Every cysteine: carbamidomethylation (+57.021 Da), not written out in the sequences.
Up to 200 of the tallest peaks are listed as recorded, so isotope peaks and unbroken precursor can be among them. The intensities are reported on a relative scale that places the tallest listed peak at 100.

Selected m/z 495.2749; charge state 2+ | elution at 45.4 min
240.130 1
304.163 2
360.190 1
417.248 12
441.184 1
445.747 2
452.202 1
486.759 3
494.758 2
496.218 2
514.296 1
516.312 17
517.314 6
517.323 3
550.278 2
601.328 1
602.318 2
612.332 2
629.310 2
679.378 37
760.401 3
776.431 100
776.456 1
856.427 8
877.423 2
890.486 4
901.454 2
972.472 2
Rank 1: VNPYVIER
Match confidence: secure
Not ruled out: none
Modified residues: none
Formula: C45H72N12O13
Theoretical neutral mass: 988.5342 Da
Share of listed intensity explained: 83%
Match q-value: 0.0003
Precursor neutral mass: 988.535 Da
Assigned peaks: 304.163 -> y2 | 417.248 -> y3 | 445.747 -> y7^2+ | 486.759 -> p-17^2+ | 516.312 -> y4 | 517.314 -> y4 isotope | 602.318 -> PYVIE internal | 679.378 -> y5 | 776.431 -> y6 | 890.486 -> y7

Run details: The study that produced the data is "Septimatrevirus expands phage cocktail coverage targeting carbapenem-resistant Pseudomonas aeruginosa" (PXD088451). The digestion used trypsin. Measurements were performed with timsTOF HT as the instrument.